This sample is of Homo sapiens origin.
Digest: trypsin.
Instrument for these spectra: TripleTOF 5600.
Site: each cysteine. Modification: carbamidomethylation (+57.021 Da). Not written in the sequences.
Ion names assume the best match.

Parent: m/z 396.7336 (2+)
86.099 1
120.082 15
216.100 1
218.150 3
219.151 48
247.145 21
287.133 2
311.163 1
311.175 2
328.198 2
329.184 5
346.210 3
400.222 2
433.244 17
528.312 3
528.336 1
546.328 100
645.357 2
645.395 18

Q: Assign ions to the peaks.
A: [(218.150, "y2"), (346.210, "y3"), (433.244, "y4"), (546.328, "y5"), (645.395, "y6"), (247.145, "b2"), (328.198, "y3-H2O"), (329.184, "y3-NH3"), (528.312, "y5-H2O"), (219.151, "a2"), (216.100, "SQ internal"), (287.133, "SQA internal"), (400.222, "LSQA internal"), (86.099, "imm. L/I"), (120.082, "imm. F")]

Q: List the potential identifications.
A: {"FVLSQAK": "confident"}

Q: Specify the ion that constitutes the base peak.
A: The ion observed at m/z 546.328 is y5. It represents the last 5 residues (LSQAK), charge 1+.